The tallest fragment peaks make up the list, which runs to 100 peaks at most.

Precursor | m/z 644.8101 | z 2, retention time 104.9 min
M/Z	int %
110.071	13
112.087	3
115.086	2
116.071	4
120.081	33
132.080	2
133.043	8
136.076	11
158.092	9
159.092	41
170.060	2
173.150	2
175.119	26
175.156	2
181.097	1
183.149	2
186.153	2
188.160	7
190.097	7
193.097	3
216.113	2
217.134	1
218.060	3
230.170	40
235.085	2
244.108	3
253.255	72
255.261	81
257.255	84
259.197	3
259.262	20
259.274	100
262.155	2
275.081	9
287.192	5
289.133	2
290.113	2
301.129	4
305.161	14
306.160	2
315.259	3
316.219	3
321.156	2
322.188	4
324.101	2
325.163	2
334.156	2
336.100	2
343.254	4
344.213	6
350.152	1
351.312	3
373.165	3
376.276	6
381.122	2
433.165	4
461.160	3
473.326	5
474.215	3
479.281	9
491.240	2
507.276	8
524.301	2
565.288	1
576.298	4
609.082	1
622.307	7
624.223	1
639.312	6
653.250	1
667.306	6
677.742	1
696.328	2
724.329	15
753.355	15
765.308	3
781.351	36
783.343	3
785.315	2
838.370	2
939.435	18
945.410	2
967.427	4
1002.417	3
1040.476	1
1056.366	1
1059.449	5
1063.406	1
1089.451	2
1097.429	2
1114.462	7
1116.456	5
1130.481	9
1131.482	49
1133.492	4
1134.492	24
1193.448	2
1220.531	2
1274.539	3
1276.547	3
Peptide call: [TMT6plex]-GGYC[Carbamidomethyl]GGWFR (0.99)
Molecular formula: C56[13C]4H82N15[15N]O14S
Calculated monoisotopic mass: 1287.6022 Da
Share of listed intensity explained: 37%
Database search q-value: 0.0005
Taxon: Mytilus galloprovincialis
Neutral mass: 1287.606 Da
Order taken from the database: none
Explained peaks: 175.119 y1; 322.188 y2; 565.288 y4; 622.307 y5; 945.410 y7; 1002.417 y8; 287.192 b1; 344.213 b2; 507.276 b3; 667.306 b4; 724.329 b5; 781.351 b6; 967.427 b7; 158.092 y1-NH3; 305.161 y2-NH3; 491.240 y3-NH3; 765.308 y6-NH3; 259.197 a1; 316.219 a2; 479.281 a3; 639.312 a4; 753.355 a6; 939.435 a7; 275.081 int. C[Carbamidomethyl]GG; 301.129 int. GGW; 381.122 int. GYC[Carbamidomethyl]; 461.160 int. C[Carbamidomethyl]GGW; 112.087 Imm-R-NH3; 120.081 Imm-F; 133.043 Imm-C(cam); 136.076 Imm-Y; 159.092 Imm-W; 230.170 whole tag

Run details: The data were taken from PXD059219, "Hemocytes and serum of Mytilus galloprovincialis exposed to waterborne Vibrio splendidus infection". The sample comes from Mytilus galloprovincialis. The sample: run type: fraction series; material: hemocytes; tmt mix: 5 control and 5 Vibrio splendidus infected pools; fraction: high pH fraction 6. The digest was prepared with trypsin. Run on LTQ Orbitrap Elite.